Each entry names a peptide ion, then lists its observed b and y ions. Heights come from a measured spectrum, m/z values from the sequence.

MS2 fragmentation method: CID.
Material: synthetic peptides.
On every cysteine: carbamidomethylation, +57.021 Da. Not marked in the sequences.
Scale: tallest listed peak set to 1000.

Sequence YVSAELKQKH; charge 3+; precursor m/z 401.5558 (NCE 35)
mz:156.0768 ab:80 y1 | mz:263.1390 ab:150 b2
mz:327.2083 ab:80 y5++ | mz:396.2185 ab:50 b7++
mz:427.2481 ab:20 y7++ | mz:470.7642 ab:1000 y8++
mz:520.2984 ab:90 y9++ | mz:524.2953 ab:100 b9++
mz:550.2507 ab:10 b5

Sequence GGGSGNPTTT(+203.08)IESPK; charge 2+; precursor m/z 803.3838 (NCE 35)
mz:244.1656 ab:110 y2 | mz:259.1037 ab:60 b4
mz:316.1252 ab:40 b5 | mz:331.1976 ab:450 y3
mz:430.1681 ab:450 b6 | mz:460.2402 ab:300 y4
mz:527.2208 ab:80 b7 | mz:573.3243 ab:140 y5
mz:588.8033 ab:10 y9++ | mz:628.2686 ab:110 b8
mz:645.8248 ab:30 y10++ | mz:674.3356 ab:300 y11++
mz:717.8516 ab:30 y12++ | mz:729.3162 ab:120 b9
mz:746.3623 ab:60 y13++ | mz:877.4513 ab:30 y6
mz:978.4990 ab:60 y7 | mz:1079.5466 ab:40 y8
mz:1146.5273 ab:30 b11 | mz:1176.5994 ab:1000 y9
mz:1275.5699 ab:40 b12 | mz:1290.6423 ab:30 y10
mz:1347.6638 ab:90 y11 | mz:1362.6019 ab:20 b13

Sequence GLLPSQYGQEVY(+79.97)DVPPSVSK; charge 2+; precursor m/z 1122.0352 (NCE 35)
mz:381.2496 ab:10 b4 | mz:468.2816 ab:20 b5
mz:517.2980 ab:40 y5 | mz:596.3402 ab:80 b6
mz:614.3508 ab:820 y6 | mz:713.4192 ab:80 y7
mz:714.3264 ab:20 y12++ | mz:742.8371 ab:20 y13++
mz:759.4036 ab:30 b7 | mz:828.4462 ab:30 y8
mz:944.4836 ab:30 b9 | mz:980.4404 ab:1000 y17++
mz:1036.9824 ab:180 y18++ | mz:1071.4758 ab:100 y9
mz:1073.5262 ab:40 b10 | mz:1170.5442 ab:60 y10
mz:1172.5946 ab:40 b11 | mz:1299.5868 ab:10 y11
mz:1415.6243 ab:20 b12 | mz:1484.6669 ab:140 y13
mz:1530.6512 ab:70 b13 | mz:1629.7196 ab:650 b14
mz:1647.7302 ab:60 y14 | mz:1726.7723 ab:30 b15
mz:1959.8735 ab:10 y17

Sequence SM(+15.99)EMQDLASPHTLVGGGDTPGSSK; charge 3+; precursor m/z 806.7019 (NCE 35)
mz:235.0747 ab:20 b2 | mz:346.1665 ab:20 y7++
mz:364.1173 ab:110 b3 | mz:431.6987 ab:10 y10++
mz:475.2511 ab:120 y5 | mz:481.2329 ab:20 y11++
mz:495.1578 ab:120 b4 | mz:537.7749 ab:10 y12++
mz:576.2988 ab:130 y6 | mz:588.2988 ab:20 y13++
mz:622.2578 ab:20 b11++ | mz:623.2164 ab:70 b5
mz:656.8282 ab:360 y14++ | mz:672.7816 ab:30 b12++
mz:691.3257 ab:40 y7 | mz:705.3546 ab:460 y15++
mz:729.3236 ab:110 b13++ | mz:738.2433 ab:110 b6
mz:748.3472 ab:70 y8 | mz:748.8706 ab:1000 y16++
mz:778.8578 ab:120 b14++ | mz:784.3892 ab:420 y17++
mz:835.8793 ab:60 b16++ | mz:840.9312 ab:130 y18++
mz:851.3274 ab:100 b7 | mz:862.3901 ab:480 y10
mz:864.3900 ab:50 b17++ | mz:898.4447 ab:360 y19++
mz:921.9035 ab:40 b18++ | mz:922.3645 ab:460 b8
mz:961.4585 ab:210 y11 | mz:962.4739 ab:450 y20++
mz:972.4273 ab:40 b19++ | mz:1009.3965 ab:130 b9
mz:1020.9537 ab:20 b20++ | mz:1027.9943 ab:330 y21++
mz:1074.5426 ab:80 y12 | mz:1092.9805 ab:840 b22++
mz:1136.4965 ab:20 b23++ | mz:1175.5902 ab:50 y13
mz:1243.5082 ab:10 b11 | mz:1312.6492 ab:10 y14
mz:1409.7019 ab:20 y15

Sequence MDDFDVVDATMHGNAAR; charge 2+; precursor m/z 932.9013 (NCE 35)
mz:362.1017 ab:54 b3 | mz:429.2060 ab:36 y8++
mz:431.2361 ab:107 y4 | mz:464.7245 ab:54 y9++
mz:488.2576 ab:393 y5 | mz:509.1701 ab:54 b4
mz:522.2380 ab:54 y10++ | mz:571.7722 ab:89 y11++
mz:621.3064 ab:143 y12++ | mz:624.1970 ab:303 b5
mz:625.3165 ab:518 y6 | mz:689.2761 ab:161 b12++
mz:717.7869 ab:161 b13++ | mz:723.2654 ab:322 b6
mz:752.3541 ab:571 y14++ | mz:756.3570 ab:428 y7
mz:774.8083 ab:107 b14++ | mz:809.8676 ab:518 y15++
mz:810.3268 ab:286 b15++ | mz:822.3339 ab:214 b7
mz:845.8455 ab:161 b16++ | mz:857.4047 ab:804 y8
mz:867.3810 ab:196 y16++ | mz:928.4418 ab:89 y9
mz:937.3608 ab:18 b8 | mz:1008.3979 ab:107 b9
mz:1043.4688 ab:1000 y10 | mz:1109.4456 ab:125 b10
mz:1142.5371 ab:839 y11 | mz:1240.4861 ab:54 b11
mz:1241.6056 ab:250 y12 | mz:1356.6324 ab:143 y13
mz:1377.5449 ab:179 b12 | mz:1434.5664 ab:36 b13
mz:1503.7009 ab:36 y14 | mz:1548.6094 ab:71 b14
mz:1618.7278 ab:36 y15 | mz:1619.6465 ab:36 b15
mz:1690.6836 ab:232 b16

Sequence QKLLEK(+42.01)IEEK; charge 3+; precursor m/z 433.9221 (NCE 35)
mz:129.0840 ab:70 b2++ | mz:147.1128 ab:130 y1
mz:203.1026 ab:20 y3++ | mz:242.1681 ab:40 b4++
mz:259.6447 ab:220 y4++ | mz:276.1554 ab:570 y2
mz:306.6894 ab:40 b5++ | mz:344.6974 ab:360 y5++
mz:370.2449 ab:40 b3 | mz:391.7422 ab:290 b6++
mz:405.1980 ab:600 y3 | mz:409.2187 ab:190 y6++
mz:448.2842 ab:140 b7++ | mz:465.7608 ab:60 y7++
mz:483.3289 ab:40 b4 | mz:512.8055 ab:330 b8++
mz:518.2820 ab:1000 y4 | mz:522.3028 ab:150 y8++
mz:577.3268 ab:230 b9++ | mz:586.3503 ab:140 y9++
mz:612.3715 ab:210 b5 | mz:688.3876 ab:280 y5
mz:782.4771 ab:70 b6 | mz:817.4302 ab:50 y6
mz:930.5142 ab:30 y7

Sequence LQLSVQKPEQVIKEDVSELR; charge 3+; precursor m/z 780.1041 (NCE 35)
mz:242.1499 ab:100 b2 | mz:288.2030 ab:140 y2
mz:355.2340 ab:80 b3 | mz:359.6901 ab:10 y6++
mz:417.2456 ab:10 y3 | mz:424.2114 ab:30 y7++
mz:442.2660 ab:20 b4 | mz:488.2589 ab:70 y8++
mz:504.2776 ab:50 y4 | mz:541.3344 ab:30 b5
mz:544.8010 ab:40 y9++ | mz:594.3351 ab:30 y10++
mz:603.3461 ab:180 y5 | mz:625.8588 ab:50 b11++
mz:658.3644 ab:90 y11++ | mz:669.3930 ab:50 b6
mz:682.4008 ab:20 b12++ | mz:718.3730 ab:130 y6
mz:722.8857 ab:10 y12++ | mz:746.4483 ab:40 b13++
mz:771.4121 ab:300 y13++ | mz:797.4880 ab:40 b7
mz:810.9696 ab:30 b14++ | mz:835.4596 ab:250 y14++
mz:847.4156 ab:330 y7 | mz:868.4831 ab:160 b15++
mz:894.5407 ab:10 b8 | mz:899.4889 ab:230 y15++
mz:918.0173 ab:30 b16++ | mz:949.0231 ab:240 y16++
mz:961.5333 ab:20 b17++ | mz:975.5106 ab:280 y8
mz:992.5391 ab:710 y17++ | mz:1023.5833 ab:40 b9
mz:1026.0546 ab:190 b18++ | mz:1049.0812 ab:1000 y18++
mz:1082.5967 ab:20 b19++ | mz:1088.5946 ab:110 y9
mz:1151.6418 ab:20 b10 | mz:1187.6631 ab:20 y10
mz:1250.7103 ab:70 b11 | mz:1315.7216 ab:20 y11
mz:1363.7944 ab:80 b12 | mz:1541.8170 ab:50 y13

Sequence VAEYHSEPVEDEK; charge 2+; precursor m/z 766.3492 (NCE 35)
mz:276.1554 ab:120 y2 | mz:300.1554 ab:90 b3
mz:391.1823 ab:120 y3 | mz:423.1980 ab:10 y7++
mz:463.2187 ab:70 b4 | mz:466.7140 ab:10 y8++
mz:506.7404 ab:40 b9++ | mz:520.2249 ab:80 y4
mz:535.2435 ab:160 y9++ | mz:600.2776 ab:330 b5
mz:616.7751 ab:270 y10++ | mz:619.2933 ab:120 y5
mz:628.7751 ab:50 b11++ | mz:681.2964 ab:340 y11++
mz:687.3097 ab:210 b6 | mz:693.2964 ab:30 b12++
mz:716.3461 ab:1000 y6 | mz:816.3522 ab:410 b7
mz:845.3887 ab:140 y7 | mz:913.4050 ab:20 b8
mz:932.4207 ab:850 y8 | mz:1012.4734 ab:150 b9
mz:1069.4796 ab:410 y9 | mz:1141.5160 ab:120 b10
mz:1232.5430 ab:90 y10 | mz:1256.5430 ab:410 b11
mz:1361.5856 ab:40 y11 | mz:1385.5856 ab:100 b12